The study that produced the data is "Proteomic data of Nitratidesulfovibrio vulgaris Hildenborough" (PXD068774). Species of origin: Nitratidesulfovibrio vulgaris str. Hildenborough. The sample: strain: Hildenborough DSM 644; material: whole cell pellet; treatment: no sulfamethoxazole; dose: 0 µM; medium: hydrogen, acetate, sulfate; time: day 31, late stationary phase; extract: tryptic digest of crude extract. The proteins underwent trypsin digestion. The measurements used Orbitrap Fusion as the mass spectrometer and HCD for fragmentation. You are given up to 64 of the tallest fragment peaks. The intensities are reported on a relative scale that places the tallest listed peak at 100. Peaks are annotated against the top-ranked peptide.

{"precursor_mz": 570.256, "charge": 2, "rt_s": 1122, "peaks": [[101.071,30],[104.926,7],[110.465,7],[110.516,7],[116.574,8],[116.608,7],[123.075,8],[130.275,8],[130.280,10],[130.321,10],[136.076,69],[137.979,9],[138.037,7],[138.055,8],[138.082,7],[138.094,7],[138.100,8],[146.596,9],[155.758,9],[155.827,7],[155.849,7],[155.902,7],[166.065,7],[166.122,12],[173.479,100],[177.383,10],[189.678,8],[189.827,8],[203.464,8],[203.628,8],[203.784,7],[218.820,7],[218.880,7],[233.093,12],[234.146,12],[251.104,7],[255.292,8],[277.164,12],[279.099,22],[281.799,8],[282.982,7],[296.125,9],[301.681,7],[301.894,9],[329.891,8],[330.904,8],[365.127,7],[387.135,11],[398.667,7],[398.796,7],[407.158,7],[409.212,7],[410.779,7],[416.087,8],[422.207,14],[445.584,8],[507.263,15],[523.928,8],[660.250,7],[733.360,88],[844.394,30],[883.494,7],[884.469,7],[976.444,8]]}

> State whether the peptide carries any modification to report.
Yes. Present: carbamidomethylation on C6.

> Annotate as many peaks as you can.
- y2 +SK, 234.15
- y4 +C(cam)I, 507.26
- y6 +PE, 733.36
- y8 +DQ, 976.44
- b2 +YD, 279.10
- b3 +Q, 407.16
- y7-NH3, 844.39
- y7-H2O++, 422.21
- a2, 251.10
- int. PEC(cam), 387.14
- imm Q, 101.07
- imm Y, 136.08

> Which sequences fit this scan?
YDQPEC(cam)ISK
How sure: secure

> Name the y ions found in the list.
y2, y4, y6 and y8.

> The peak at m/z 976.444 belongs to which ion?
Assignment for m/z 976.444: y8, i.e. the last 8 residues (DQPECISK), charge 1+.